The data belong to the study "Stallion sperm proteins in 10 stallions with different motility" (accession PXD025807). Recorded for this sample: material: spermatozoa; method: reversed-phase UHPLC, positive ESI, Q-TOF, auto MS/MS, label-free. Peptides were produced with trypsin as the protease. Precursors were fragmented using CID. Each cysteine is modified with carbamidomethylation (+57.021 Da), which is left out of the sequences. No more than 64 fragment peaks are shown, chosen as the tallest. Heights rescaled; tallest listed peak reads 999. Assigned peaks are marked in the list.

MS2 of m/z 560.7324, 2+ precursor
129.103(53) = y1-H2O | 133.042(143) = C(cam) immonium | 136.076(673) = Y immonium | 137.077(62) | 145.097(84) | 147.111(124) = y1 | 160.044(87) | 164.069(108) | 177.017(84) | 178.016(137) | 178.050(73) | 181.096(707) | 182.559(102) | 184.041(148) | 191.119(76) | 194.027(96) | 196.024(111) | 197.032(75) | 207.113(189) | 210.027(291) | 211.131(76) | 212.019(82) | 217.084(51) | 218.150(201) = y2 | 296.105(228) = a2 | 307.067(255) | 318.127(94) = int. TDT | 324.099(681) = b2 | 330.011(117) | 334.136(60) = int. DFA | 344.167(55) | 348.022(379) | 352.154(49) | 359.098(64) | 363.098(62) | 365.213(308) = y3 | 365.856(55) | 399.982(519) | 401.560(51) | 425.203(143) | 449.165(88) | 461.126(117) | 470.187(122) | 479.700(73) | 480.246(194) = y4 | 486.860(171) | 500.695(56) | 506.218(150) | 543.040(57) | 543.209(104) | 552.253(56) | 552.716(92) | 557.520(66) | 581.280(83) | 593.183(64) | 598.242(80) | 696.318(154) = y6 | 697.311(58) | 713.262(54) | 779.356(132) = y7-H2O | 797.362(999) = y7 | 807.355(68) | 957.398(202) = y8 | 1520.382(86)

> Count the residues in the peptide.
The peptide has 9 residues.

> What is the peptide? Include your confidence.
1) YCTDTDFAK, probability 99%

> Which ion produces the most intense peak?
The ion y7 gives the peak at m/z 797.362; it corresponds to the last 7 residues (TDTDFAK), charge 1+.

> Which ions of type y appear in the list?
y1, y2, y3, y4, y6, y7 and y8.

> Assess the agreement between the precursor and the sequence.
Computed m/z 560.7344, giving -3.6 ppm error.